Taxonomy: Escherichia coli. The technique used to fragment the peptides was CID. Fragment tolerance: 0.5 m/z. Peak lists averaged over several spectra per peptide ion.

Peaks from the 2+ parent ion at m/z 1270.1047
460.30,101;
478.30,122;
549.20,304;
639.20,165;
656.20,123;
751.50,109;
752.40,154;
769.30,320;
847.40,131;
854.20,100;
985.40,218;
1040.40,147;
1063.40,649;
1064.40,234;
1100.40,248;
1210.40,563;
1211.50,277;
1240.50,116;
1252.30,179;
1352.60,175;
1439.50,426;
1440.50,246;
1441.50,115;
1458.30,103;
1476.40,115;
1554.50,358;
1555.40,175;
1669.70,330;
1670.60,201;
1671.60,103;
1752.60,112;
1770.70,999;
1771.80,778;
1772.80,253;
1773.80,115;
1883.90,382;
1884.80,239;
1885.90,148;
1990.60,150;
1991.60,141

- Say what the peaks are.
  {"y4": 478.30, "y5": 549.20, "y8": 847.40, "y10": 1063.40, "y11": 1210.40, "y13": 1352.60, "y14": 1439.50, "y15": 1554.50, "y16": 1669.70, "y17": 1770.70, "y18": 1883.90, "y20 2+": 1040.40, "b6": 656.20, "b7": 769.30, "b9": 985.40, "b10": 1100.40, "y17-H2O": 1752.60, "b6-NH3": 639.20, "b7-NH3": 752.40, "b12-H2O": 1240.50, "y10 isotope": 1064.40, "y11 isotope": 1211.50, "y14 isotope": 1440.50, "y15 isotope": 1555.40, "y16 isotope": 1670.60, "y17 isotope": 1771.80, "y18 isotope": 1884.80}

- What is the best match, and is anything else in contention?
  {"PTFNPVITDDSAAFSEQAVAAMEK": 0.99}

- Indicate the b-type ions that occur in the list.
  b6, b7, b9 and b10.